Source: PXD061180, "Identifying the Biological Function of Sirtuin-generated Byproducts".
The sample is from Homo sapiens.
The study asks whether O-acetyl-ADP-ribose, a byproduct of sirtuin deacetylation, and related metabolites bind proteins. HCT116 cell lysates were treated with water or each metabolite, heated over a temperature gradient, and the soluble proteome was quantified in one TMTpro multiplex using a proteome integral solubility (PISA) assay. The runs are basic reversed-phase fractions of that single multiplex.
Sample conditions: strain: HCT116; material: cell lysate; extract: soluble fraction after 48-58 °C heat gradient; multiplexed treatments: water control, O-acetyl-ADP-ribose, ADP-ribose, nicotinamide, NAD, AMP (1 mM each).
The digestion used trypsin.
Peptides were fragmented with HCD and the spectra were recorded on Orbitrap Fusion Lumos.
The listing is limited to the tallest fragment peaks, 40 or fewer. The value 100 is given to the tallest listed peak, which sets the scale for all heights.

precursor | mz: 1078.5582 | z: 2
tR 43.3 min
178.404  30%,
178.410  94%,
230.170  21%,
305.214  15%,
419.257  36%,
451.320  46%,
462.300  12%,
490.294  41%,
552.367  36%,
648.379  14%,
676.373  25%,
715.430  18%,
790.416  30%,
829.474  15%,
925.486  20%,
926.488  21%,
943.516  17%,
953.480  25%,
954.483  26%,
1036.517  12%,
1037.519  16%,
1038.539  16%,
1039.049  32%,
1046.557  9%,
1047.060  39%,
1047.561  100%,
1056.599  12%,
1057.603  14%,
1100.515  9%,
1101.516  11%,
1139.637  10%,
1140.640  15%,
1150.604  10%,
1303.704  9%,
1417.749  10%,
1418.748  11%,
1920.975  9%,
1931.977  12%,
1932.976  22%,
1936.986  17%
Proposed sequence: (+304.21)-NAWNYM(+15.99)LNNYTK(+304.21) [99%]
Chemical formula: C85[13C]14H148N20[15N]4O27S; Bonds covered: 11 of 11; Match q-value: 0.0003; Protein: Methylsterol monooxygenase 1 (MSMO1, Q15800); Position in protein: 35-46; Taxon: Homo sapiens; Measured neutral mass: 2155.102 Da
Fragment annotation:
178.404  30% <unknown>,
178.410  94% <unknown>,
230.170  21% <unknown>,
305.214  15% <whole tag>,
419.257  36% <b1>,
451.320  46% <y1>,
462.300  12% <a2>,
490.294  41% <b2>,
552.367  36% <y2>,
648.379  14% <a3>,
676.373  25% <b3>,
715.430  18% <y3>,
790.416  30% <b4>,
829.474  15% <y4>,
925.486  20% <a5>,
926.488  21% <y5-NH3>,
943.516  17% <y5>,
953.480  25% <b5>,
954.483  26% <b5+i>,
1036.517  12% <b6-CH4SO>,
1037.519  16% <unknown>,
1038.539  16% <unknown>,
1039.049  32% <unknown>,
1046.557  9% <prec-CH4SO²⁺>,
1047.060  39% <unknown>,
1047.561  100% <unknown>,
1056.599  12% <y6>,
1057.603  14% <y6+i>,
1100.515  9% <b6>,
1101.516  11% <b6+i>,
1139.637  10% <y7-CH4SO>,
1140.640  15% <unknown>,
1150.604  10% <unknown>,
1303.704  9% <unknown>,
1417.749  10% <unknown>,
1418.748  11% <unknown>,
1920.975  9% <unknown>,
1931.977  12% <unknown>,
1932.976  22% <unknown>,
1936.986  17% <unknown>